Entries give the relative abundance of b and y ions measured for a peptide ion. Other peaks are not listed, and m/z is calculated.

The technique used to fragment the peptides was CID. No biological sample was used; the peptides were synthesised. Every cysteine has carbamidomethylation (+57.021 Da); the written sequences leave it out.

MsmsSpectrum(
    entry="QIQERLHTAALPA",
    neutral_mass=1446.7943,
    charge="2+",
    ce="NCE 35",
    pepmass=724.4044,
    ms2=[(242.1499,1,"b2"),(300.1918,18,"y3"),(370.2085,1,"b3"),(371.2289,2,"y4"),(442.2660,2,"y5"),(453.2512,8,"b7 2+"),(499.2511,3,"b4"),(503.7751,22,"b8 2+"),(539.2936,52,"b9 2+"),(539.8038,52,"y10 2+"),(543.3137,8,"y6"),(574.8122,498,"b10 2+"),(603.8331,5,"y11 2+"),(631.3542,999,"b11 2+"),(655.3522,5,"b5"),(660.3751,1,"y12 2+"),(679.8806,52,"b12 2+"),(680.3726,52,"y7"),(768.4363,17,"b6"),(793.4567,3,"y8"),(905.4952,44,"b7"),(949.5578,6,"y9"),(1006.5428,16,"b8"),(1077.5800,30,"b9"),(1078.6003,3,"y10"),(1148.6171,56,"b10"),(1206.6589,5,"y11"),(1261.7012,195,"b11")]
)

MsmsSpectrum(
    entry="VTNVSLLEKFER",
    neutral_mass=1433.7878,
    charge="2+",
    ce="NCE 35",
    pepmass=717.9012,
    ms2=[(304.1616,50,"y2"),(315.1663,110,"b3"),(411.2294,8,"y6 2+"),(414.2347,65,"b4"),(451.2299,206,"y3"),(501.2667,55,"b5"),(511.2875,110,"y8 2+"),(560.8217,116,"y9 2+"),(566.3240,10,"b10 2+"),(579.3250,384,"y4"),(614.3508,52,"b6"),(617.8431,540,"y10 2+"),(668.3670,446,"y11 2+"),(708.3675,815,"y5"),(727.4349,26,"b7"),(821.4516,484,"y6"),(856.4775,70,"b8"),(934.5356,293,"y7"),(984.5724,22,"b9"),(1021.5677,999,"y8"),(1120.6361,120,"y9"),(1131.6409,44,"b10"),(1234.6790,110,"y10"),(1260.6835,110,"b11"),(1335.7267,6,"y11")]
)

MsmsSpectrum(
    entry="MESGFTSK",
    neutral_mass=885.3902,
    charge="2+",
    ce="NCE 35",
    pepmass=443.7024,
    ms2=[(147.1128,5,"y1"),(234.1448,40,"y2"),(261.0904,351,"b2"),(270.1448,7,"y5 2+"),(313.6609,4,"y6 2+"),(335.1925,24,"y3"),(348.1224,35,"b3"),(378.1821,2,"y7 2+"),(405.1439,6,"b4"),(482.2609,20,"y4"),(539.2824,74,"y5"),(552.2123,11,"b5"),(626.3144,999,"y6"),(653.2599,8,"b6"),(740.2920,6,"b7"),(755.3570,259,"y7")]
)

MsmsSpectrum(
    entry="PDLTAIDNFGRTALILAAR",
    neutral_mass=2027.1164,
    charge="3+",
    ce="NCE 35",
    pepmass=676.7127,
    ms2=[(213.0870,114,"b2"),(246.1561,18,"y2"),(272.1843,6,"y5 2+"),(317.1932,56,"y3"),(326.1711,106,"b3"),(364.2449,8,"y7 2+"),(427.2187,64,"b4"),(430.2773,145,"y4"),(492.8193,24,"y9 2+"),(498.2558,77,"b5"),(521.3300,54,"y10 2+"),(543.3613,187,"y5"),(594.8642,65,"y11 2+"),(600.8040,74,"b11 2+"),(611.3399,77,"b6"),(651.8857,264,"y12 2+"),(656.4454,293,"y6"),(686.8464,129,"b13 2+"),(709.3992,453,"y13 2+"),(726.3668,48,"b7"),(727.4825,46,"y7"),(743.3884,220,"b14 2+"),(765.9412,743,"y14 2+"),(799.9305,71,"b15 2+"),(801.4597,881,"y15 2+"),(828.5302,60,"y8"),(840.4098,15,"b8"),(851.9836,999,"y16 2+"),(856.4725,111,"b16 2+"),(891.9911,44,"b17 2+"),(908.5256,868,"y17 2+"),(927.5096,24,"b18 2+"),(966.0391,351,"y18 2+"),(984.6313,4,"y9"),(987.4782,8,"b9"),(1041.6527,2,"y10"),(1044.4996,4,"b10"),(1188.7212,4,"y11"),(1200.6007,3,"b11"),(1301.6484,1,"b12"),(1302.7640,1,"y12"),(1372.6855,6,"b13"),(1485.7697,3,"b14"),(1530.8751,1,"y14"),(1598.8536,1,"b15")]
)

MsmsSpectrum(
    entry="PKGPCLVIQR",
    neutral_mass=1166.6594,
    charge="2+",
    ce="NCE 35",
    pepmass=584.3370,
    ms2=[(175.1190,11,"y1"),(226.1550,174,"b2"),(270.6336,1,"b5 2+"),(283.1765,42,"b3"),(303.1775,27,"y2"),(327.1756,2,"b6 2+"),(376.7098,1,"b7 2+"),(380.2292,1,"b4"),(394.7260,8,"y6 2+"),(416.2616,78,"y3"),(433.2519,3,"b8 2+"),(443.2524,24,"y7 2+"),(471.7631,39,"y8 2+"),(497.2811,5,"b9 2+"),(515.3300,68,"y4"),(535.8106,289,"y9 2+"),(540.2599,7,"b5"),(628.4141,41,"y5"),(653.3439,34,"b6"),(752.4124,59,"b7"),(788.4447,19,"y6"),(865.4964,32,"b8"),(885.4975,205,"y7"),(942.5189,999,"y8"),(993.5550,43,"b9"),(1070.6139,9,"y9")]
)

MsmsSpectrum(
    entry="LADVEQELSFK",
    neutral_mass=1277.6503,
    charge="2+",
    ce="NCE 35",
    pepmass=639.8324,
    ms2=[(185.1284,59,"b2"),(294.1812,93,"y2"),(300.1554,290,"b3"),(312.1736,16,"y5 2+"),(376.2029,17,"y6 2+"),(381.2133,532,"y3"),(399.2238,125,"b4"),(440.7242,38,"y7 2+"),(490.2584,37,"y8 2+"),(494.2973,215,"y4"),(528.2664,167,"b5"),(547.7719,142,"y9 2+"),(583.2904,117,"y10 2+"),(623.3399,292,"y5"),(656.3250,93,"b6"),(751.3985,427,"y6"),(785.3676,144,"b7"),(880.4411,999,"y7"),(898.4517,320,"b8"),(979.5095,220,"y8"),(985.4836,86,"b9"),(1094.5364,713,"y9"),(1132.5521,65,"b10"),(1165.5735,88,"y10")]
)

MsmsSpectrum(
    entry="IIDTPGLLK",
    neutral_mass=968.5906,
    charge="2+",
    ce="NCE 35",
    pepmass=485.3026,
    ms2=[(147.1128,25,"y1"),(227.1754,243,"b2"),(260.1969,48,"y2"),(342.2024,36,"b3"),(372.2185,29,"y7 2+"),(373.2809,1,"y3"),(428.7606,31,"y8 2+"),(430.3024,8,"y4"),(443.2500,36,"b4"),(527.3552,57,"y5"),(540.3028,1,"b5"),(597.3243,16,"b6"),(628.4028,57,"y6"),(710.4083,38,"b7"),(743.4298,999,"y7"),(823.4924,31,"b8"),(856.5139,154,"y8")]
)

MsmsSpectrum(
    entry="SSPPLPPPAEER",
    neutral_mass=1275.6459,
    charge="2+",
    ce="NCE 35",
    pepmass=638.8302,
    ms2=[(272.1241,3,"b3"),(304.1616,5,"y2"),(349.6770,1,"y6 2+"),(369.1768,5,"b4"),(398.2034,2,"y7 2+"),(433.2041,2,"y3"),(482.2609,81,"b5"),(503.2718,1,"y9 2+"),(504.2412,1,"y4"),(551.7982,999,"y10 2+"),(579.3137,5,"b6"),(595.3142,8,"y11 2+"),(601.2940,4,"y5"),(676.3665,2,"b7"),(698.3468,8,"y6"),(773.4192,1,"b8"),(795.3995,167,"y7"),(844.4564,5,"b9"),(908.4836,5,"y8"),(973.4989,3,"b10"),(1005.5364,26,"y9"),(1102.5415,4,"b11"),(1102.5891,4,"y10")]
)